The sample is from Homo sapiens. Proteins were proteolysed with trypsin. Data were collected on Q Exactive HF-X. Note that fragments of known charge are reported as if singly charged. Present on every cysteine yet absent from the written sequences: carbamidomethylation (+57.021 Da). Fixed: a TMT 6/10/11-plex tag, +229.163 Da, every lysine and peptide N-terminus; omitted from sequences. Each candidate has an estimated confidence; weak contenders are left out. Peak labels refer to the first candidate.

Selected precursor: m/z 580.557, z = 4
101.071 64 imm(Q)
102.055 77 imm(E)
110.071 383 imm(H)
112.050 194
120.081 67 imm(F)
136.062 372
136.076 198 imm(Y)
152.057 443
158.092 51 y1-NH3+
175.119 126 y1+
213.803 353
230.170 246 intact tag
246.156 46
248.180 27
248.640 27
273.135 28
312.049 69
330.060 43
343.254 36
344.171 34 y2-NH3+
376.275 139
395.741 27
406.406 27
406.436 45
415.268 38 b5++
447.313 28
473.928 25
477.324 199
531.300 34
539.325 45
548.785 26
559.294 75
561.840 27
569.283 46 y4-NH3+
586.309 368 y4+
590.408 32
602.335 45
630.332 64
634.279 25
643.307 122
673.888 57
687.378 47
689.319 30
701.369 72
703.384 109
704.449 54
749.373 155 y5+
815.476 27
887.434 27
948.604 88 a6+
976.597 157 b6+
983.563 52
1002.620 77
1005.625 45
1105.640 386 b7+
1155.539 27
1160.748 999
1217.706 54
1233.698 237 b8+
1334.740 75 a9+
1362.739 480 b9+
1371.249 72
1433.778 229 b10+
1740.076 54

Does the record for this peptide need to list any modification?
No.

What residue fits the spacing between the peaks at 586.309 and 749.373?
The interval measures 163.064 and matches tyrosine (Y), residue mass 163.063.

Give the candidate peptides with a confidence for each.
AKGGGFEQEAHYPQWR (secure)

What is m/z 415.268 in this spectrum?
m/z: 415.268 | Ion: b5++ | Description: the first 5 residues (AKGGG), charge 2+

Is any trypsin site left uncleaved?
1 skipped, after K2.